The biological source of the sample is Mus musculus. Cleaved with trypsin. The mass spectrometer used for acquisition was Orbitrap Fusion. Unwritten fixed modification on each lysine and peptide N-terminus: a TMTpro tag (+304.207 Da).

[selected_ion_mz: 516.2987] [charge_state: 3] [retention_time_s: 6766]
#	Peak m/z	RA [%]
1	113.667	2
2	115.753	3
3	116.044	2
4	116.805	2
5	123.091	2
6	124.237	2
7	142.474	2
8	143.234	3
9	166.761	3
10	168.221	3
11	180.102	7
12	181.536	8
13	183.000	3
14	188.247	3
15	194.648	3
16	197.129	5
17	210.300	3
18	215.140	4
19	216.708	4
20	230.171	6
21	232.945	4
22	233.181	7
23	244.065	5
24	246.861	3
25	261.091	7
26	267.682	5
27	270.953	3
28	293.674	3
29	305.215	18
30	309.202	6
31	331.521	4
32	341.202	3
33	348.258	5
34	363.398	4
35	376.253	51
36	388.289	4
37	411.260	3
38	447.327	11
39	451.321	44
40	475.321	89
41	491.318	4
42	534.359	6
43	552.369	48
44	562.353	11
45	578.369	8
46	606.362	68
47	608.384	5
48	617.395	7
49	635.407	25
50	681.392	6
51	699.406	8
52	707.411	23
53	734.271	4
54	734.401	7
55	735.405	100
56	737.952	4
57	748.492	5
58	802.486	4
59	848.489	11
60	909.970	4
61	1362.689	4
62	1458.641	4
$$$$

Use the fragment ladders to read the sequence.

Precursor m/z 516.2987, charge 3+, neutral mass 1545.874 Da.

y series, read from the C-terminus, beginning at water plus a proton (19.018):
y1 451.321: +432.303 = K(+304.21)
y2 552.369: +101.048 = T
y3 699.406: +147.037 = M(+15.99)
From the last y ion to the whole peptide (MH+): 847.48 = an unassigned stretch

Beginning at a proton (1.007), read the b ions from the N-terminus:
b1 376.253: +375.246 = A with the terminal +304.21
b2 475.321: +99.068 = V
b3 606.362: +131.041 = M
b4 735.405: +129.043 = E
b5 848.489: +113.084 = L/I
Step from the last b ion to MH+ less water: 680.38 = an unassigned stretch

Spectrum assigned to AVMEIM(+15.99)TK (calc. 1545.876 Da). Note that the steps do not separate L from I.

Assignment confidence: near certain, 99%
Identified fragments: b4 = 735.405, b2 = 475.321, b3 = 606.362, b1 = 376.253, y2 = 552.369, y1 = 451.321, y3-CH4SO = 635.407, a4 = 707.411, whole tag = 305.215, b5 = 848.489, a2 = 447.327, y3 = 699.406, a3 = 578.369, int(ME) = 261.091, y3-H2O = 681.392, y2-H2O = 534.359, y4-CH4SO = 748.492, y2-H2O^2 = 267.682, a1 = 348.258, y3-H2O^2 = 341.202